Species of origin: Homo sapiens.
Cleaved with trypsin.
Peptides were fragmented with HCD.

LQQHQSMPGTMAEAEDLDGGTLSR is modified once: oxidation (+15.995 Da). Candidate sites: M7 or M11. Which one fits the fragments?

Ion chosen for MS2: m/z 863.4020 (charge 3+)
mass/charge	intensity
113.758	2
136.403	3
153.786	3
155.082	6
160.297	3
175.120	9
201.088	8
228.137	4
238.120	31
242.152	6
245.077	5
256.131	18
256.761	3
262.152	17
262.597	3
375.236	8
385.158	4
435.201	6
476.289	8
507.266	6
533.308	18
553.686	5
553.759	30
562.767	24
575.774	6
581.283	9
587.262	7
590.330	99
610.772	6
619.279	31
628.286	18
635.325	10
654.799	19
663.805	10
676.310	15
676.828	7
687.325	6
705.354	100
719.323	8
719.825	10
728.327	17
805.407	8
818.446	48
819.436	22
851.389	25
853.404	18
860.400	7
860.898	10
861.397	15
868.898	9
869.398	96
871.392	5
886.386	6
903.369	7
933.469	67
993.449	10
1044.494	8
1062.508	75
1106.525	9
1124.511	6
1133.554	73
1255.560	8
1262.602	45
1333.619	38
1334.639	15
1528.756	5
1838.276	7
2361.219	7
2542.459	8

So it is M7: LQQHQSM[+15.9949]PGTMAEAEDLDGGTLSR. Ion(s) b10^2 at 562.767, y17^2 at 860.400 and b7 at 869.398: match for M7, no match for M11.

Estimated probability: 99%
Fragment ions:
- int(PG), 155.082
- y1, 175.120
- int(AE), 201.088
- int(PGT-H2O), 238.120
- b2, 242.152
- int(ED), 245.077
- int(PGT), 256.131
- y2, 262.152
- y3, 375.236
- b7^2, 435.201
- y4, 476.289
- b4, 507.266
- y5, 533.308
- b10-H2O^2, 553.759
- b10^2, 562.767
- y6, 590.330
- b11-H2O^2, 619.279
- b11^2, 628.286
- b5, 635.325
- b12-H2O^2, 654.799
- b12^2, 663.805
- y7, 705.354
- b13-H2O^2, 719.323
- b13-NH3^2, 719.825
- b13^2, 728.327
- y8, 818.446
- b7-H2O, 851.389
- y17^2, 860.400
- y17^2 13C, 860.898
- y17^2 13C2, 861.397
- b7, 869.398
- y9, 933.469
- y10-H2O, 1044.494
- y10, 1062.508
- b10-H2O, 1106.525
- b10, 1124.511
- y11, 1133.554
- b11, 1255.560
- y12, 1262.602
- y13, 1333.619